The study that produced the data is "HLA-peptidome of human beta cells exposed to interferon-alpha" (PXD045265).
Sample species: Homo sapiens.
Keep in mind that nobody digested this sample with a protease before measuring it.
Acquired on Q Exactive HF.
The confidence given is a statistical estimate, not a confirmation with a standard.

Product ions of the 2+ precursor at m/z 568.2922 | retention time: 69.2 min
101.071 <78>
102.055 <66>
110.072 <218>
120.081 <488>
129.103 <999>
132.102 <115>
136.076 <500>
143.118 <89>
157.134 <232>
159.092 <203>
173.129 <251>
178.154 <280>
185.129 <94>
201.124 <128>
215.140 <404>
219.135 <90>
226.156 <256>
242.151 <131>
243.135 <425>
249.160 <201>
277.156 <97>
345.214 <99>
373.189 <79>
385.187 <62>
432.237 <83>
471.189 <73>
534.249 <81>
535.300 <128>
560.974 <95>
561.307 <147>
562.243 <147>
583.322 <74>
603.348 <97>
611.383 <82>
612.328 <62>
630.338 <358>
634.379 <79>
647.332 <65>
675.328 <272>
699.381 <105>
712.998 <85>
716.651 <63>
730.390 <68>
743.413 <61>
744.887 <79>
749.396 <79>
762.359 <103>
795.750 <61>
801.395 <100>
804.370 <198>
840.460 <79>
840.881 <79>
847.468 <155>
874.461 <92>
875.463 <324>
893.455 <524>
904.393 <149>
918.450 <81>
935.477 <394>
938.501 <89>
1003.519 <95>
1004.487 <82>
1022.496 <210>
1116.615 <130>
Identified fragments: 102.06 (imm E); 110.07 (imm H); 120.08 (imm F); 132.10 (y1); 136.08 (imm Y); 201.12 (y2-H2O); 215.14 (a2); 219.14 (y2); 243.14 (b2); 562.24 (internal-YFNH); 583.32 (y5); 730.39 (y6); 804.37 (b6); 893.46 (y7); 1004.49 (b8); 1022.50 (y8)
Leading candidate: LEYFNHISI
How sure: firm
Other contenders: none close
Mods: none; Molecular formula: C54H78N12O15; Share of listed intensity explained: 34%; Cleavages seen: 7 of 8; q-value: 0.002; Source protein: Microprocessor complex subunit DGCR8 (DGCR8, Q8WYQ5); Residues: 595-603; Species: Homo sapiens; Measured neutral mass: 1134.570 Da